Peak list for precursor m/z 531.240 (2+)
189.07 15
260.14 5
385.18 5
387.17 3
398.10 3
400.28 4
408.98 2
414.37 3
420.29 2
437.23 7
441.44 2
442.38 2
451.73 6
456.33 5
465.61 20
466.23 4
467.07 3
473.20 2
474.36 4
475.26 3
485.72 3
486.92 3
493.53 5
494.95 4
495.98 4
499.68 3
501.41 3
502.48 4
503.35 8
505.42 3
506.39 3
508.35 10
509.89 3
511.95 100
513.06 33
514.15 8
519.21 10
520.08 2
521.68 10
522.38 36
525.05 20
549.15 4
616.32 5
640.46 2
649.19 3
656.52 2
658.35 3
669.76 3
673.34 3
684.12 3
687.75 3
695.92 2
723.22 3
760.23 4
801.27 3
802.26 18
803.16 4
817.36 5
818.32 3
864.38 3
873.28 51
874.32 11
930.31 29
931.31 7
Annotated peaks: 189.07 y2 +GL | 260.14 y3 +A | 549.15 y5 +C[Carbamidomethyl]E | 801.27 y7 +HD | 398.10 b3 +IFH | 673.34 b5 +DC[Carbamidomethyl] | 802.26 b6 +E | 873.28 b7 +A | 930.31 b8 +G | 465.61 b8^2 or y8-H2O^2 | 522.38 precursor-H2O^2 | 803.16 b6 M+1 | 874.32 b7 M+1 | 931.31 b8 M+1
Rank 1: IFHDC[Carbamidomethyl]EAGL
Conf.: very strong, 99%
Modified residues: carbamidomethylation on C5
Elemental formula: C46H68N12O15S
Bonds covered: 7 of 8
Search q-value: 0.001
Precursor neutral mass: 1060.465 Da
Peptide ends: one end was not made by the enzyme

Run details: Acquisition details: instrument Orbitrap Fusion ETD, fragmentation CID. Low-resolution MS/MS; allow 0.5 m/z on fragment masses. Origin: chemical peptide synthesis.